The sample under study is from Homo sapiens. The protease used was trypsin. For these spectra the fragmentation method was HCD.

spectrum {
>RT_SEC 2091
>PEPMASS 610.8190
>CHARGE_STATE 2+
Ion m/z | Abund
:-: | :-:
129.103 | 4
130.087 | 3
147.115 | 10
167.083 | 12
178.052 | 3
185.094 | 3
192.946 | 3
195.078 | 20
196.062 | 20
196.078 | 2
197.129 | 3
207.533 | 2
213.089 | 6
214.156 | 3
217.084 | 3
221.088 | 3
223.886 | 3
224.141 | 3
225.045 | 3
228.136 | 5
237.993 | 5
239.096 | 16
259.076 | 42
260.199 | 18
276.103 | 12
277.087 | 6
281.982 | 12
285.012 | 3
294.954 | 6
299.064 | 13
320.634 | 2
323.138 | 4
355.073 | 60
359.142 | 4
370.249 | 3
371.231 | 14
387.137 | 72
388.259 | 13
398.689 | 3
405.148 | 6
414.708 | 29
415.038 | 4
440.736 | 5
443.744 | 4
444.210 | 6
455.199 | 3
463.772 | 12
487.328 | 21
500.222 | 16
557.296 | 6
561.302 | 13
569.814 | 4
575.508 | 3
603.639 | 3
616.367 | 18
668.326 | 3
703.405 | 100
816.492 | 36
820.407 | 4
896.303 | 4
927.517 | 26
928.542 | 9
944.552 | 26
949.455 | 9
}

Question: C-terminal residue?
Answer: Lysine (K)

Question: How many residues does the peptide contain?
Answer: The peptide has 10 residues.

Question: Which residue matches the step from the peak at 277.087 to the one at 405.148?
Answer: The match is glutamine (Q): gap 128.061, residue mass 128.059.

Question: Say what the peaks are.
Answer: 129.103 y(1)-H2O, 130.087 y(1)-NH3, 147.115 y(1), 213.089 b(2)-CH4SO, 217.084 int(SE), 228.136 int(VQ), 259.076 b(2)-H2O, 260.199 y(2), 276.103 int(M[+15.9949]Q), 277.087 b(2), 370.249 y(3)-H2O, 371.231 y(3)-NH3, 387.137 b(3)-H2O, 388.259 y(3), 405.148 b(3), 444.210 int(SEVQ), 463.772 y(8)-H2O(2+), 487.328 y(4), 500.222 b(4)-H2O, 616.367 y(5), 703.405 y(6), 816.492 y(7), 927.517 y(8)-NH3, 944.552 y(8)

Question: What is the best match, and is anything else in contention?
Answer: EM[+15.9949]QLSEVQIK, probability 99%

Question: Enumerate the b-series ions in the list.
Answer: b2 and b3.

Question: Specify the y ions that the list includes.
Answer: y1, y2, y3, y4, y5, y6, y7 and y8.

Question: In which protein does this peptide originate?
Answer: Homeobox protein VENTX (VENTX, O95231), residues 127 to 136.